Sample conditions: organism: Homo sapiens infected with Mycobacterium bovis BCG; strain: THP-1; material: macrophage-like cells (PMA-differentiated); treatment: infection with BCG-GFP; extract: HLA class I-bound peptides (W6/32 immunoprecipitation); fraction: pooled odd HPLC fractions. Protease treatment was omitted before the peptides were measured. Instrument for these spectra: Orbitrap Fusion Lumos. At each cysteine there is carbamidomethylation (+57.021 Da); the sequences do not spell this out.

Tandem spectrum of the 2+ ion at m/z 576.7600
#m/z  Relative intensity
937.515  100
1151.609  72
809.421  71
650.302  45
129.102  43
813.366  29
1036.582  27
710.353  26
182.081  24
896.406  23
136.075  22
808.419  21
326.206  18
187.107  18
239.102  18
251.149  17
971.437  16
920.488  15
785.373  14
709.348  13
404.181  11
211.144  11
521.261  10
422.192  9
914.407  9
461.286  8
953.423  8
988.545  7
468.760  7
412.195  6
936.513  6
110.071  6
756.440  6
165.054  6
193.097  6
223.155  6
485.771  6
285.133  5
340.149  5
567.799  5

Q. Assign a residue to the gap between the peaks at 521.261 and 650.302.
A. The gap amounts to 129.041; the matching residue is glutamate (E) at residue mass 129.043.

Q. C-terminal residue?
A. That is tyrosine (Y).

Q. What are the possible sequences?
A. HFHVEYTGY (confident, 99%)

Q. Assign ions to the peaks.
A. y1 = 182.081; y2 = 239.102; y3 = 340.149; b2 = 285.133; b3 = 422.192; b4 = 521.261; b5 = 650.302; b6 = 813.366; b7 = 914.407; b8 = 971.437; b3-H2O = 404.181; b7-H2O = 896.406; b8-H2O = 953.423; a6 = 785.373; imm H = 110.071; imm Y = 136.075